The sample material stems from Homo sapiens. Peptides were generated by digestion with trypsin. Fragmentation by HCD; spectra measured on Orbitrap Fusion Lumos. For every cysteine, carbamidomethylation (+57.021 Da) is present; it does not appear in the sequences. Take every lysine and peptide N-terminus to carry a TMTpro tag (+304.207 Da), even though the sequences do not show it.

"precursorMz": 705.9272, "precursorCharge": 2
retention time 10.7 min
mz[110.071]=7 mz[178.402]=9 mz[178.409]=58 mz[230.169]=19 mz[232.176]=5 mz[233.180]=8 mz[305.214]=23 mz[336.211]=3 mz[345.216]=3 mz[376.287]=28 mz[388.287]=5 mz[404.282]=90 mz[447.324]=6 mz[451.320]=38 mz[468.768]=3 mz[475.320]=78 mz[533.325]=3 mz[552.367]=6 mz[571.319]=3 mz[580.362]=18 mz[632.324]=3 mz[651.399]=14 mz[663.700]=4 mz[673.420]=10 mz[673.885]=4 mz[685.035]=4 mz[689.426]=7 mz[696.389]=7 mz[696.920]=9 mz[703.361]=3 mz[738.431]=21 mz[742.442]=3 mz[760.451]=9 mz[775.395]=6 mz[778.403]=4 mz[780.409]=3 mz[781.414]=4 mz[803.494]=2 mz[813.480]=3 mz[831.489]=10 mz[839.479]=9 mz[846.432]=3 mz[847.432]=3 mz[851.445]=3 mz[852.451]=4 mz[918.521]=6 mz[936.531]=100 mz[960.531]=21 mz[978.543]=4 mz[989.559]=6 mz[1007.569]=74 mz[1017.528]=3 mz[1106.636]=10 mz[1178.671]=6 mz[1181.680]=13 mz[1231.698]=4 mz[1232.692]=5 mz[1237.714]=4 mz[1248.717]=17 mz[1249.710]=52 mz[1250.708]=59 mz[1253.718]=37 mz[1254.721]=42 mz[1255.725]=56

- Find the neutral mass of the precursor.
  The m/z less the proton mass (1.00728), all multiplied by 2, is 1409.840 Da.

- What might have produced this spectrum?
  - VAPTSAEK (secure, 99%)

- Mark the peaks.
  [(451.320, "y1"), (580.362, "y2"), (651.399, "y3"), (738.431, "y4"), (839.479, "y5"), (936.531, "y6"), (468.768, "y6²⁺"), (1007.569, "y7"), (404.282, "b1"), (475.320, "b2"), (673.420, "b4"), (760.451, "b5"), (831.489, "b6"), (960.531, "b7"), (918.521, "y6-H2O"), (989.559, "y7-H2O"), (742.442, "b5-H2O"), (813.480, "b6-H2O"), (376.287, "a1"), (447.324, "a2"), (803.494, "a6"), (696.920, "parent-H2O²⁺"), (305.214, "cleaved tag")]

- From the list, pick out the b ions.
  b1, b2, b4, b5, b6 and b7.